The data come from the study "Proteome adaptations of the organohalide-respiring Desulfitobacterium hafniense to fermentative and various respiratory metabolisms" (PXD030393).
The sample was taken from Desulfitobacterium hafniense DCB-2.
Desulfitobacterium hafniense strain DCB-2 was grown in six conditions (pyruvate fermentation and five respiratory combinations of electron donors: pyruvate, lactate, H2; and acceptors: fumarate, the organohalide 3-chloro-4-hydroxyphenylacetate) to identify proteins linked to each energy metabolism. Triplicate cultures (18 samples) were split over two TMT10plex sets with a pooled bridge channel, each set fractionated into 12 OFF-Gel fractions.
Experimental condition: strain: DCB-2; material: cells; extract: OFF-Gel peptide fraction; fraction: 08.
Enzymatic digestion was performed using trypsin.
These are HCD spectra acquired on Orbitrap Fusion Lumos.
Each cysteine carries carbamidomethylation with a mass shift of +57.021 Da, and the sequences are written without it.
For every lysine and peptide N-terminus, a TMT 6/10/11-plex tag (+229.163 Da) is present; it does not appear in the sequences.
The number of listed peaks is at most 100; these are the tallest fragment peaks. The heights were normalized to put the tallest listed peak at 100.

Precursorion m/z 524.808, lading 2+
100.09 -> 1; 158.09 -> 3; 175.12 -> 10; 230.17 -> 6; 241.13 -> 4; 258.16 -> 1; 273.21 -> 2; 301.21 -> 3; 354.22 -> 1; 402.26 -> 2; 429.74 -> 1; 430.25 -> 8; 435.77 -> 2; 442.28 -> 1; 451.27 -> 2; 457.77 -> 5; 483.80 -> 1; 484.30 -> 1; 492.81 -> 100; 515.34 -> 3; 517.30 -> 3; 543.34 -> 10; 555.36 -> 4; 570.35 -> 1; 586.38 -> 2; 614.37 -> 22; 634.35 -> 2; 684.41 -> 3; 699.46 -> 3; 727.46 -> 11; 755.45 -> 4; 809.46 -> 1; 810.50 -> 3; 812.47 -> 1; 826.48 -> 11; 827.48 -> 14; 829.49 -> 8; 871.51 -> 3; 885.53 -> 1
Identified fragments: y1+ +R at 175.12, b1+ +A at 301.21, b2+ +E at 430.25, b3+ +L at 543.34, b4+ +A at 614.37, b5+ +L at 727.46, y1-NH3+ at 158.09, y2-CH4SO+ at 258.16, y4-CH4SO+ at 442.28, y5-CH4SO+ at 555.36, y6-CH4SO+ at 684.41, b6-CH4SO+ at 810.50, a1+ at 273.21, a2+ at 402.26, a3+ at 515.34, a4+ at 586.38, a5+ at 699.46, precursor-CH4SO++ at 492.81, tag ion at 230.17
Best hit: AELALM(+15.99)R
Confidence in the match: 0.99
Runners-up: -
Modified residues: oxidation on M6; Monoisotopic mass: 1047.5950 Da; Backbone bonds with an ion: 6 of 6; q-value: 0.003; From protein: ATP synthase epsilon chain (atpC, B8FZ33); Residues: 116-122; Organism: Desulfitobacterium hafniense